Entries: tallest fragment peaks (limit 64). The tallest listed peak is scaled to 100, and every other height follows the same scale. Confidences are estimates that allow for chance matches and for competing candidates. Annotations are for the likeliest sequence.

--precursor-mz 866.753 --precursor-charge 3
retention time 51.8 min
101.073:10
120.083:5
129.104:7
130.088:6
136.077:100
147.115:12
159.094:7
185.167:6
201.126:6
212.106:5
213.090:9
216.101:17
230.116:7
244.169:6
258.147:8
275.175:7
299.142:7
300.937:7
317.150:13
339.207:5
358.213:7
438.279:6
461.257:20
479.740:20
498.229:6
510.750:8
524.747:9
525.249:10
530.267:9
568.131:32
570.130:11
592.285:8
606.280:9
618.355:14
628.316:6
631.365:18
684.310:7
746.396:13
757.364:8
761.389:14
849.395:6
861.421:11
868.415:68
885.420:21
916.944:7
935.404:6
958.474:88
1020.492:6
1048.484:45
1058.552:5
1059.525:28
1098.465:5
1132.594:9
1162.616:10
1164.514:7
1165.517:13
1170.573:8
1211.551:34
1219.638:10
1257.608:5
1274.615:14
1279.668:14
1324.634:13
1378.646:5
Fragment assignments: 147.115 y_1, 275.175 y_2, 461.257 y_3, 631.365 y_5, 746.396 y_6, 861.421 y_7, 958.474 y_8, 479.740 y_8²⁺, 1059.525 y_9, 530.267 y_9²⁺, 1274.615 y_11, 628.316 b_5, 757.364 b_6, 885.420 b_7, 1048.484 b_8, 524.747 b_8²⁺, 1211.551 b_9, 606.280 b_9²⁺, 1324.634 b_10, 129.104 y_1-H2O, 130.088 y_1-NH3, 258.147 y_2-NH3, 1020.492 a_8, 201.126 int(LS), 212.106 int(QT-H2O), 213.090 int(PD), 216.101 int(SQ), 230.116 int(QT), 317.150 int(SQT), 498.229 int(PDDGL), 684.310 int(PDDGLW), 101.073 imm(Q), 120.083 imm(F), 136.077 imm(Y), 159.094 imm(W), 525.249 b_8²⁺ 13C
Match: ITEHFEQYYLSQTPDDGLWQK [99%]
Formula: C119H168N28O38 | Monoisotopic mass: 2597.2074 Da | Share of listed intensity explained: 66% | Backbone bonds with an ion: 14 of 20

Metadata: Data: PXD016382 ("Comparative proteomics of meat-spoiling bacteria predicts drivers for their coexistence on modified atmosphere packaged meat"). The sample: material: bacterial cells; medium: meat simulation medium; time: exponential growth phase. Protease: trypsin. Acquisition details: instrument Q Exactive HF-X, fragmentation HCD.